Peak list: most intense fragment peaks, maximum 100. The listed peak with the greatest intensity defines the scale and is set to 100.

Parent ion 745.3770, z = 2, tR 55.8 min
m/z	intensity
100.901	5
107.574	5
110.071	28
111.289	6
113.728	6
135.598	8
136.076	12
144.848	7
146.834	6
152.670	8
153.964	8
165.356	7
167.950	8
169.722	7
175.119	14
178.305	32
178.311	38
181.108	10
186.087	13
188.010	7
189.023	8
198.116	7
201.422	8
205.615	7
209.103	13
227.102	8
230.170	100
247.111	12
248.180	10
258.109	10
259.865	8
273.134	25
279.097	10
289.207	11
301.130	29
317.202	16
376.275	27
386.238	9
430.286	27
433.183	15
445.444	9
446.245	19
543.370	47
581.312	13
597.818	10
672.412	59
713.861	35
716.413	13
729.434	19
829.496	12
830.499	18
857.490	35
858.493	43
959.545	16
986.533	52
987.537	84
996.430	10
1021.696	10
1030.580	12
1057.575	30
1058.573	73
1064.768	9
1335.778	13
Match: [TMT6plex]-SLLEGQEAHYN
Confidence: 99%
Monoisotopic mass: 1488.7412 Da; Matched intensity: 39%; Bonds covered: 9 of 10; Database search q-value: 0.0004; Protein match: Keratin, type I cytoskeletal 19 (Krt19, P19001); Protein positions: 385-395; Taxon: Mus musculus; Termini: one end was not made by the enzyme
Annotation: 110.071 imm(H), 136.076 imm(Y), 230.170 intact tag, 279.097 y2-NH3, 289.207 a1, 317.202 b1, 430.286 b2, 433.183 y3, 543.370 b3, 597.818 b9++, 672.412 b4, 729.434 b5, 829.496 a6, 857.490 b6, 986.533 b7, 1057.575 b8

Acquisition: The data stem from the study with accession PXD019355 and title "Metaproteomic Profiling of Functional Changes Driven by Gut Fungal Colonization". The sample was prepared from Mus musculus. The protein sample was treated with trypsin for digestion. Precursors were fragmented using HCD; instrument: Orbitrap Fusion Lumos.